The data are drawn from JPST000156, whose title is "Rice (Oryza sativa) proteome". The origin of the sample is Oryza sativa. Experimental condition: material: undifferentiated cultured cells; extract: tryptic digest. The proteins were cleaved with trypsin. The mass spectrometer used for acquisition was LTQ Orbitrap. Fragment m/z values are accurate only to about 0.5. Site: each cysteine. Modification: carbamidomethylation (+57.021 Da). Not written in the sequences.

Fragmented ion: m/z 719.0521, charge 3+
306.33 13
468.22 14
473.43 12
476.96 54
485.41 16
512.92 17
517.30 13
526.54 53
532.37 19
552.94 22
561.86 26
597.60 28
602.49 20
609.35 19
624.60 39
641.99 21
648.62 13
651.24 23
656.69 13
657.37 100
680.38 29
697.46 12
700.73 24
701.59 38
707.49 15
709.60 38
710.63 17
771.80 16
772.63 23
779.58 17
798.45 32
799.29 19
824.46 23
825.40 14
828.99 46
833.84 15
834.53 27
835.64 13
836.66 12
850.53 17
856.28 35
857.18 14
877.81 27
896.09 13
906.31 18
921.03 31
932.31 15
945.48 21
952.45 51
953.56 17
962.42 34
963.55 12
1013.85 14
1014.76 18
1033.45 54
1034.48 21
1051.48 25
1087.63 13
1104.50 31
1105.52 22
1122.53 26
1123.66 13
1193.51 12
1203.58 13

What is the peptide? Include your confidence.
SQLRPEIQVAAQNCWVKK
Estimated confidence: 99%

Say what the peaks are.
962.42: y7, 1033.45: y8, 1104.50: y9, 1203.58: y10, 602.49: y10++, 824.46: b7, 952.45: b8, 476.96: b8++, 1051.48: b9, 526.54: b9++, 1122.53: b10, 561.86: b10++, 1193.51: b11, 597.60: b11++, 798.45: b14++, 468.22: b4-NH3, 517.30: y8++ or b9-H2O++, 552.94: y9++ or b10-H2O++, 825.40: b7 isotope, 953.56: b8 isotope, 963.55: y7 isotope, 1105.52: y9 isotope, 1123.66: b10 isotope